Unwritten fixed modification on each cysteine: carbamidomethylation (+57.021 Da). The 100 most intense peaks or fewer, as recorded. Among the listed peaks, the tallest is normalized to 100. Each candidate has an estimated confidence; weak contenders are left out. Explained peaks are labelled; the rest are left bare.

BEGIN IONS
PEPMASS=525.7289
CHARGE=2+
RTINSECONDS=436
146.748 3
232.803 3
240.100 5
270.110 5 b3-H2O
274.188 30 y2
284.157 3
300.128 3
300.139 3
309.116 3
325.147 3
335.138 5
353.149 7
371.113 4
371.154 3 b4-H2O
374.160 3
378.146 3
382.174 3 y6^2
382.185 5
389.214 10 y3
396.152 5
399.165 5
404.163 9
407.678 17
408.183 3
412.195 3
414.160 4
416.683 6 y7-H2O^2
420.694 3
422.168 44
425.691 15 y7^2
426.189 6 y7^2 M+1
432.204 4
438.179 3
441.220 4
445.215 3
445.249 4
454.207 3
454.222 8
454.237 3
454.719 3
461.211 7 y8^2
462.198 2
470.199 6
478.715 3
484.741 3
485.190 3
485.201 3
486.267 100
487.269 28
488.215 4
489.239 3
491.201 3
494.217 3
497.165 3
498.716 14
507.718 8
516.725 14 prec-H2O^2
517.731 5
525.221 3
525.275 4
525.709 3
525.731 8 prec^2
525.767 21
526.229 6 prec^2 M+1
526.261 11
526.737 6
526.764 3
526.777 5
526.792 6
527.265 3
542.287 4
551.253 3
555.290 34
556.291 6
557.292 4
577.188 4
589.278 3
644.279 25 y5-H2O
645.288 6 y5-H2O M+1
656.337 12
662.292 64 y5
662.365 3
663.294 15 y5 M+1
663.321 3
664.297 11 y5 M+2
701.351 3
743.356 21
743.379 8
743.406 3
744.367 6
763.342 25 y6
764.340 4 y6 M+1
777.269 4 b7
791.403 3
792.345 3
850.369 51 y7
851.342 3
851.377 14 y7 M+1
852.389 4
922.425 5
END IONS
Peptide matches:
1. EASTCP[Oxidation]DVR - 75%
Measured neutral mass: 1049.443 Da

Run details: organism=Bos taurus. Conditions of this sample: material: feces; setting: rewilded free-ranging herd, forest and coastal foraging; extract: microbial cell protein, in-gel tryptic digest. For digestion, trypsin was used. Spectra were acquired on timsTOF Pro.